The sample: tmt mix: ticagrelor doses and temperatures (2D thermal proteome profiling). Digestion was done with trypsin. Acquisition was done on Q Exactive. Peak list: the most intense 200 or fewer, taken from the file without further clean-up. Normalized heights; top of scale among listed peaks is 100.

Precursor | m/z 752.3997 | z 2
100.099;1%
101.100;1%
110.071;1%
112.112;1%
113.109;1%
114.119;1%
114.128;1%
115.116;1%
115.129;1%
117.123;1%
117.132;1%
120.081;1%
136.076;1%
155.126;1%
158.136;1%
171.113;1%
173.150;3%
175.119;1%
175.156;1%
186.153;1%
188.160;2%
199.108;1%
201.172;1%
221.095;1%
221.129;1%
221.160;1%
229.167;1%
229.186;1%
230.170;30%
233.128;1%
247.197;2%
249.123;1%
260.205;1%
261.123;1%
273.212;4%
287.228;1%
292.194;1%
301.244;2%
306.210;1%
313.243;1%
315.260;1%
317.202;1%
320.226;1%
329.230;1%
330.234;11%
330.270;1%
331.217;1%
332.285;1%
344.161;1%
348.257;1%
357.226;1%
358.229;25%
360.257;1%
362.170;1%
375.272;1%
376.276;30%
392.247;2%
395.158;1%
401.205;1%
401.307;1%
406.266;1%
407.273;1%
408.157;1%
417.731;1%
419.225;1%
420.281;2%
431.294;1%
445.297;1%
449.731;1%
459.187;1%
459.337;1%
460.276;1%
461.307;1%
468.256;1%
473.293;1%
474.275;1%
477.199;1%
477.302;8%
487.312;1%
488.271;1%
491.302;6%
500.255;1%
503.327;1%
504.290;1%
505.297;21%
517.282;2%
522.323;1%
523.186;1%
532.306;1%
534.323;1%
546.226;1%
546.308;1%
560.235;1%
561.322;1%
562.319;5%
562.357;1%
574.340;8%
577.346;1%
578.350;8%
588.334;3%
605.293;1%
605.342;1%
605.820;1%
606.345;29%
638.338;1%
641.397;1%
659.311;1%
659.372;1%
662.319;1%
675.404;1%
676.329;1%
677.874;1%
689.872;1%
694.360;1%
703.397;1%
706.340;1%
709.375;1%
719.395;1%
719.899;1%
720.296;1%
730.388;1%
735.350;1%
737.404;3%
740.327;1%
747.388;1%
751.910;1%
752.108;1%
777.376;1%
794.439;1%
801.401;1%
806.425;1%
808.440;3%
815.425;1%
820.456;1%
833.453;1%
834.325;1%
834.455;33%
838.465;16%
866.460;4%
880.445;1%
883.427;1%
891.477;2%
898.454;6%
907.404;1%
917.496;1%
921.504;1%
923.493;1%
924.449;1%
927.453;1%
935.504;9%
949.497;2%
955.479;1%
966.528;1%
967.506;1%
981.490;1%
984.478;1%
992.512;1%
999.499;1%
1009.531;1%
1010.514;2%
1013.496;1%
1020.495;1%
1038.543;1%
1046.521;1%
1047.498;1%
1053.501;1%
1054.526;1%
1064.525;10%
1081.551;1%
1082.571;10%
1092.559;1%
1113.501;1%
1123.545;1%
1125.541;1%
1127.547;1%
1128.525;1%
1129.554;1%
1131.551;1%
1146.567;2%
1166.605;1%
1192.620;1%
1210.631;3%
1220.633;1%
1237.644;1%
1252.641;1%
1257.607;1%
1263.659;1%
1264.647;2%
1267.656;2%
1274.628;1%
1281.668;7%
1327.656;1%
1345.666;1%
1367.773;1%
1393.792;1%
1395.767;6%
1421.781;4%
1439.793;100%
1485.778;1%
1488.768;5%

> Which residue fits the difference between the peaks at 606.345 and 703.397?
That is a gap of 97.052, so it matches proline (P) (residue mass 97.053).

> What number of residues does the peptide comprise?
8 residues.

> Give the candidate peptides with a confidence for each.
{"[TMT6plex]-QFTPYM[Oxidation]DK[TMT6plex]": "high, 99%"}

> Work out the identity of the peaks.
y5-CH4SO (834.455) | y1 (376.276) | tag ion (230.170) | b3 (606.345) | b1 (358.229) | b2 (505.297) | a5 (838.465) | a1 (330.234) | y7-CH4SO (1082.571) | b7-CH4SO (1064.525) | y6-CH4SO (935.504) | a3 (578.350) | y3-CH4SO (574.340) | a2 (477.302) | y5 (898.454) | y2 (491.302) | b5 (866.460) | y4-CH4SO (737.404) | b3-H2O (588.334) | b6-CH4SO (949.497) | y7 (1146.567) | y6 (999.499) | b7 (1128.525) | y3 (638.338) | y5^2+ (449.731) | y5-CH4SO^2+ (417.731) | y4 (801.401) | internal PYM[Oxidation]D (523.186) | internal TPY-H2O (344.161) | y2-H2O (473.293) | y2-NH3 (474.275) | a4 (675.404) | b6 (1013.496) | b4 (703.397) | y5-H2O (880.445) | imm Y (136.076) | internal PYM[Oxidation] (408.157) | imm F (120.081) | b2-NH3 (488.271) | y6-CH4SO^2+ (468.256) | internal TPY (362.170) | y6^2+ (500.255) | y6-H2O (981.490) | y4^2+ (401.205)

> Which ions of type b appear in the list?
b1, b2, b3, b4, b5, b6 and b7.

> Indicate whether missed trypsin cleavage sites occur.
None were missed.

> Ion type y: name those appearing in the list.
y1, y2, y3, y4, y5, y6 and y7.